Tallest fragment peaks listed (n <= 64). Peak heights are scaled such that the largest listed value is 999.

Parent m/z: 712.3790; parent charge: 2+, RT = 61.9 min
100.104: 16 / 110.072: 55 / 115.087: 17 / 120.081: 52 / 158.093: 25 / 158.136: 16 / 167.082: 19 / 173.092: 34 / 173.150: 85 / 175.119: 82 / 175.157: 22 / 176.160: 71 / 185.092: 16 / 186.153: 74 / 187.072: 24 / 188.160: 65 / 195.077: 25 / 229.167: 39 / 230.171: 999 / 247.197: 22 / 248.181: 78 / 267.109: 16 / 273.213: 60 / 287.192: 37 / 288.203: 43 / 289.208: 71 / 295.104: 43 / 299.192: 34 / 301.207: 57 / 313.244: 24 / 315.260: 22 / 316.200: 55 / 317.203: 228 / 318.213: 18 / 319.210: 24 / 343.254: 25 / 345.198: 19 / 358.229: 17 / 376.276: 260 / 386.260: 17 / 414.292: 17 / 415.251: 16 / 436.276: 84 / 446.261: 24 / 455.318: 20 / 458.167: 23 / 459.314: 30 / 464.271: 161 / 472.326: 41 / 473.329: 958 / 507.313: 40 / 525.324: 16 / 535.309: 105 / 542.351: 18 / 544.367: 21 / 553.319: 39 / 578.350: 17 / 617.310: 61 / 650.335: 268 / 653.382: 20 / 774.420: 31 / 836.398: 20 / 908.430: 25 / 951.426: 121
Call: (tmt)-SFAN(deam)GEDPK(tmt) [confident, 99%]
PTMs: a TMT 6/10/11-plex tag on the N-terminus, deamidation on N4 and a TMT 6/10/11-plex tag on K9
Mass error: +2.7 ppm
Share of listed intensity explained: 68%
Backbone bonds with an ion: 7 of 8
Order not shown by the fragments: G5-E6
Fragment matches: imm. F 120.081, int. AN(deam) 187.072, intact tag 230.171, a1 289.208, b1 317.203, y1 376.276, a2 436.276, b2-H2O 446.261, y2-H2O 455.318, b2 464.271, y2 473.329, a3 507.313, b3 535.309, b4 650.335, y5 774.420, b6 836.398, b7 951.426

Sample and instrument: Sample origin: Emiliania huxleyi. Protease: trypsin. Instrument: Q Exactive HF; fragmentation: HCD.